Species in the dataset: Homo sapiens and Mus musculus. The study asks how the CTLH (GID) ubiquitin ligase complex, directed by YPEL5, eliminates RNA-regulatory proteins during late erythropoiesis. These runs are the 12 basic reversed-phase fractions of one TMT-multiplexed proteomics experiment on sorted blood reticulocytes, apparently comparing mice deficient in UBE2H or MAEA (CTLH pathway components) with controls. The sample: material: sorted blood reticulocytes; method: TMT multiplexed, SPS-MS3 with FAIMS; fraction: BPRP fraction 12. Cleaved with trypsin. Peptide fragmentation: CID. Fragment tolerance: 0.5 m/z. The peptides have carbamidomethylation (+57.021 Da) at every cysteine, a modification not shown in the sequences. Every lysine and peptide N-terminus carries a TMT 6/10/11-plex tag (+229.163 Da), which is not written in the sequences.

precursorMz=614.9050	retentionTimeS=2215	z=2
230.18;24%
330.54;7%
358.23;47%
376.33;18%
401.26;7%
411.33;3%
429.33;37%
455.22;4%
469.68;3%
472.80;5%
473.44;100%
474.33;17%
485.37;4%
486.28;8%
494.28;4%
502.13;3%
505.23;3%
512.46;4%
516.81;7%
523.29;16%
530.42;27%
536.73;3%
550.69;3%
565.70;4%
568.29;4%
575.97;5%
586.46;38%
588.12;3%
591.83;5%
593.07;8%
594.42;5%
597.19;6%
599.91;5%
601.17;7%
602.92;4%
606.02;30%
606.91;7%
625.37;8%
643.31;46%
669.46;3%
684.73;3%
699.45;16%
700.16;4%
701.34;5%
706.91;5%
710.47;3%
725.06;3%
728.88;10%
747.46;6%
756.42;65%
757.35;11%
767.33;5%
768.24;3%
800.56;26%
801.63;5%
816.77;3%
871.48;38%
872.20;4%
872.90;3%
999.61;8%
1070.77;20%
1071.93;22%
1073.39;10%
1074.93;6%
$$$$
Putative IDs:
- QATILPK	0.99
PTMs: only the fixed ones
Formula: C51[13C]8H103N11[15N]2O14
Calculated mass: 1227.7957 Da
Mass error: -0.2 ppm
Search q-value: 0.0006
Identified fragments: b1 at 358.23 | y1 at 376.33 | a2 at 401.26 | b2-H2O at 411.33 | b2 at 429.33 | y2 at 473.44 | y2 M+1 at 474.33 | b3-H2O at 512.46 | b3 at 530.42 | y3 at 586.46 | p-H2O^2 at 606.02 | b4-H2O at 625.37 | b4 at 643.31 | y4 at 699.45 | b5 at 756.42 | b5 M+1 at 757.35 | y5 at 800.56 | y5 M+1 at 801.63 | y6 at 871.48